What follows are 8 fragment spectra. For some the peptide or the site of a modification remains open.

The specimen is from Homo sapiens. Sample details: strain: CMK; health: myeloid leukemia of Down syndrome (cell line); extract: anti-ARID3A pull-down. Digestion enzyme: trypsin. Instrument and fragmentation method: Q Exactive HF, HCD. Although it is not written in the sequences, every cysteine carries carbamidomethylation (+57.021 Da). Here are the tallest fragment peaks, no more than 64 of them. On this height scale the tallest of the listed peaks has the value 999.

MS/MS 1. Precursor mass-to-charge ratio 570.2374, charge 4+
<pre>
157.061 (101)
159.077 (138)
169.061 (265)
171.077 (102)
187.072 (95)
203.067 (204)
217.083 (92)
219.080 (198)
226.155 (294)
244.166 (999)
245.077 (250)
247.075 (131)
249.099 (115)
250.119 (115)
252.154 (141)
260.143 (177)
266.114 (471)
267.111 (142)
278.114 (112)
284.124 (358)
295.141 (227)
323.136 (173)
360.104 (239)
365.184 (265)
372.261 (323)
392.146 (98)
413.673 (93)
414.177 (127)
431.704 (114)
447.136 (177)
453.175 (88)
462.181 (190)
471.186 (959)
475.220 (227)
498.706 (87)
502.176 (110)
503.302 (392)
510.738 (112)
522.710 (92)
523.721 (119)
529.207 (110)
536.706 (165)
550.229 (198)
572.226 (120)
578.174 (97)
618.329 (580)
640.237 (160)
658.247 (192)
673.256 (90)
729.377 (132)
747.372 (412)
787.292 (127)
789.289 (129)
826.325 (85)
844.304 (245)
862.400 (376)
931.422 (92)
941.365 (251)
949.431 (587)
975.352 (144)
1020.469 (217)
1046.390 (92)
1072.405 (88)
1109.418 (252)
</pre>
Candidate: EGPGEEHFEDMASDEDMKPK, firm, 99%
Calculated mass: 2276.9202 Da
Share of listed intensity explained: 68%
Protein's organism: Homo sapiens
Peak assignments: 244.166 is y2; 372.261 is y3; 503.302 is y4; 252.154 is y4²⁺; 618.329 is y5; 747.372 is y6; 862.400 is y7; 431.704 is y7²⁺; 949.431 is y8; 475.220 is y8²⁺; 1020.469 is y9; 510.738 is y9²⁺; 523.721 is y18⁴⁺; 187.072 is b2; 284.124 is b3; 226.155 is y2-H2O; 365.184 is y6-H2O²⁺; 931.422 is y8-H2O; 169.061 is b2-H2O; 266.114 is b3-H2O; 323.136 is b4-H2O; 1109.418 is b10-H2O; 159.077 is a2; 203.067 is int(SD); 217.083 is int(ED-CO); 219.080 is int(DM-CO); 245.077 is int(ED); 247.075 is int(DM); 249.099 is int(EH-H2O); 260.143 is int(MK); 267.111 is int(EH); 360.104 is int(DED); 392.146 is int(FED); 414.177 is int(EHF); 447.136 is int(SDED); 453.175 is int(GEEH); 529.207 is int(HFED); 550.229 is int(PGEEH)

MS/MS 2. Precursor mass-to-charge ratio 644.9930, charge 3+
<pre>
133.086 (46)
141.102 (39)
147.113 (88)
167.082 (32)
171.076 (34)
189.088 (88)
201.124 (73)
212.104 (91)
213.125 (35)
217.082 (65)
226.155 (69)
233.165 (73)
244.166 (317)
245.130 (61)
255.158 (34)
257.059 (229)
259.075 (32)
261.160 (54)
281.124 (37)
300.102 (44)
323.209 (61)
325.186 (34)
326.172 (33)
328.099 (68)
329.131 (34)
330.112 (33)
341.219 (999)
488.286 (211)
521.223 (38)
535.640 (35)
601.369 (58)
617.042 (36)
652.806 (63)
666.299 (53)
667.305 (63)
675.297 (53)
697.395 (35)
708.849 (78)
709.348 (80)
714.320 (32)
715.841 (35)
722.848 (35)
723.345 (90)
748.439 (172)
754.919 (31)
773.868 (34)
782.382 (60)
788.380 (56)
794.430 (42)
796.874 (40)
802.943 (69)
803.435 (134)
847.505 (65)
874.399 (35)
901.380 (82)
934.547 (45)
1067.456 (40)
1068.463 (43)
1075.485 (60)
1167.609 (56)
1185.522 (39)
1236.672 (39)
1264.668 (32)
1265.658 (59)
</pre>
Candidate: no confident match

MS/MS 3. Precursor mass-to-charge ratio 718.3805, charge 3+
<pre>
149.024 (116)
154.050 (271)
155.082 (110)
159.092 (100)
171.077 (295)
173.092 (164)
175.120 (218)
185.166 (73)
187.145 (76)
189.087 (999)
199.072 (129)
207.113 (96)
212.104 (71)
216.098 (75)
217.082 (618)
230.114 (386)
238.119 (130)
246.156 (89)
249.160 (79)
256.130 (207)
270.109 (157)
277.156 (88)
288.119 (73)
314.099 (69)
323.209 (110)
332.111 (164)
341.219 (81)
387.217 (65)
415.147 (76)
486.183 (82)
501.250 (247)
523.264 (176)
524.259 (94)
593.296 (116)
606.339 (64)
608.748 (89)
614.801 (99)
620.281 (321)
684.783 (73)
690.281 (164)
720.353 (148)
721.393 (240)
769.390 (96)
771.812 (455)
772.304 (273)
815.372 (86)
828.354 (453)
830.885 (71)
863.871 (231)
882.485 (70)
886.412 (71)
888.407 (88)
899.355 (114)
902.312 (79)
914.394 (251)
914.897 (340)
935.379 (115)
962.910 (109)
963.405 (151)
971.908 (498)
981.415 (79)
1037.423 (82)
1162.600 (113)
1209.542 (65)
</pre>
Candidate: not identified

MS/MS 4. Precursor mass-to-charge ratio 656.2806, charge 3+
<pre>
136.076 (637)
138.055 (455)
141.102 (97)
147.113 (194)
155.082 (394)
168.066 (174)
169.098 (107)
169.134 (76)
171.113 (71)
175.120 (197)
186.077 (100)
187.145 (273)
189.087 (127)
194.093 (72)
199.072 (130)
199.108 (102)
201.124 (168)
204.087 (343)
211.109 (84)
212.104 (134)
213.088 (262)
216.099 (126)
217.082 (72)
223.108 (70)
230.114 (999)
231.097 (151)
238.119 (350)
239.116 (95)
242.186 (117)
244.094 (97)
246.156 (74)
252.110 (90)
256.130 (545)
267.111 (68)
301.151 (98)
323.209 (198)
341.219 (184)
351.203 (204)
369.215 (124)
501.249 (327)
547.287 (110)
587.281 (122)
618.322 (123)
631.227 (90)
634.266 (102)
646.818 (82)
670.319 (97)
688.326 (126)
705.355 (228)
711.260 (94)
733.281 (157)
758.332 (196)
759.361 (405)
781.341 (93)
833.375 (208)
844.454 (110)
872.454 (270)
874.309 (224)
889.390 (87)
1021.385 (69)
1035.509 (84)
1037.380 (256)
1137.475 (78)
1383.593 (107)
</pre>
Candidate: unknown

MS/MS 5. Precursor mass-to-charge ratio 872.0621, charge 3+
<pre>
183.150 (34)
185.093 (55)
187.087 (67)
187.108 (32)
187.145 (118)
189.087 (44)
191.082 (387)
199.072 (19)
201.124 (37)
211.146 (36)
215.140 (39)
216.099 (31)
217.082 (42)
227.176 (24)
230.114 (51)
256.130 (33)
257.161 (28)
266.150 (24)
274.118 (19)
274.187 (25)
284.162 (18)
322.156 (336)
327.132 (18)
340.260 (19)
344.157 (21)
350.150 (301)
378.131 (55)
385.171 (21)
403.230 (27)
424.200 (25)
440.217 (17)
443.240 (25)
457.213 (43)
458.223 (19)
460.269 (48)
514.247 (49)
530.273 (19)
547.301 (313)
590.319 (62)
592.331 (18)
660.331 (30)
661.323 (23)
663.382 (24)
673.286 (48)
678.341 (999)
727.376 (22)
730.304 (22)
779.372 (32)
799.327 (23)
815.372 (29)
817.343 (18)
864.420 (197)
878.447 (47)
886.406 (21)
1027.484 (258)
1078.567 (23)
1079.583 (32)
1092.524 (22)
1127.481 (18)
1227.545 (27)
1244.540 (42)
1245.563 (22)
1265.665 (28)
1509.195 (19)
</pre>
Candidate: not identified

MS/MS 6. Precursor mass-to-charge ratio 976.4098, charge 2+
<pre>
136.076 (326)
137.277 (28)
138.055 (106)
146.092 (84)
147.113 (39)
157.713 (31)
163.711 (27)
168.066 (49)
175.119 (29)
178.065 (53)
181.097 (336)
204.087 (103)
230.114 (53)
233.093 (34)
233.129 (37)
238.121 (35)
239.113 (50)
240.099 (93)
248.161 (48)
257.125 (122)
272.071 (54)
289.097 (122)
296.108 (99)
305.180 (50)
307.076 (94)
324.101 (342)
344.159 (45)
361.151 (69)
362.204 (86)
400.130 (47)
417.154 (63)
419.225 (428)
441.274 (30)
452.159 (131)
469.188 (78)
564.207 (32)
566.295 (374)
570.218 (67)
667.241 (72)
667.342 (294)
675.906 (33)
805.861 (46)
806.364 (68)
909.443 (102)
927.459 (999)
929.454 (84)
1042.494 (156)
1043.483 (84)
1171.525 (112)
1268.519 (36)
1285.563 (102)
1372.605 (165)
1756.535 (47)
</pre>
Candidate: unidentified

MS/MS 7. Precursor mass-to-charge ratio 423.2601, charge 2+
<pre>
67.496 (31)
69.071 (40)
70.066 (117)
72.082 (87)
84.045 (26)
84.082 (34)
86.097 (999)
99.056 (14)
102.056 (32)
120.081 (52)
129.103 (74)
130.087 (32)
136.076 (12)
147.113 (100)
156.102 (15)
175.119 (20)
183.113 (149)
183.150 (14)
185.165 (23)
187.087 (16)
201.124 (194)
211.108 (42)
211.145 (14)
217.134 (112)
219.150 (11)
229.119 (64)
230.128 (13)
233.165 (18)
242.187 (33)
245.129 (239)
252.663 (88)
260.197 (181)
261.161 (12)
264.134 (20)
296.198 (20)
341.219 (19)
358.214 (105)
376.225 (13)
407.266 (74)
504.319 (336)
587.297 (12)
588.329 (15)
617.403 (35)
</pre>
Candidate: EVIPFLK, good, 85%
Calculated mass: 844.5058 Da
Share of listed intensity explained: 88%
Peak assignments: 147.113 is y1; 260.197 is y2; 407.266 is y3; 504.319 is y4; 252.663 is y4²⁺; 617.403 is y5; 229.119 is b2; 129.103 is y1-H2O; 130.087 is y1-NH3; 242.187 is y2-H2O; 211.108 is b2-H2O; 102.056 is a1; 201.124 is a2; 183.150 is int(IP-CO); 211.145 is int(IP); 217.134 is int(PF-CO); 233.165 is int(FL-CO); 245.129 is int(PF); 261.161 is int(FL); 358.214 is int(IPF); 70.066 is immonium P; 72.082 is immonium V; 84.045 is immonium E-H2O; 84.082 is immonium K-NH3; 86.097 is immonium L/I; 120.081 is immonium F

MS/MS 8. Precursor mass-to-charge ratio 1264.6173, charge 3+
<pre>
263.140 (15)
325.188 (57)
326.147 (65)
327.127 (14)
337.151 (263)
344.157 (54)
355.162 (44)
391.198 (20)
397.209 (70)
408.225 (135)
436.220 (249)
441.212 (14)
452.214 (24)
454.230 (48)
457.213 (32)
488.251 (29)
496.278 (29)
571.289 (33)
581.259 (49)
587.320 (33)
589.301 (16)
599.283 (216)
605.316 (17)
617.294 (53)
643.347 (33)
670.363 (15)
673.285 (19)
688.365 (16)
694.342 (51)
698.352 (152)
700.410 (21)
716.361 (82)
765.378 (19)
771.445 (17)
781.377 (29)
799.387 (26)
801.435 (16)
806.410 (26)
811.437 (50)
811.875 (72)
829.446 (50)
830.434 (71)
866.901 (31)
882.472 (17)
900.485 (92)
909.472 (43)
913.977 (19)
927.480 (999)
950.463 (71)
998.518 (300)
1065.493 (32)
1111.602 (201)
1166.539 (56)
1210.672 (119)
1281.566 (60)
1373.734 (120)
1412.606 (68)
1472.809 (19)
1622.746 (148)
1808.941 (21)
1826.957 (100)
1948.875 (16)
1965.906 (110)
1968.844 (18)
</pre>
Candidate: no reliable match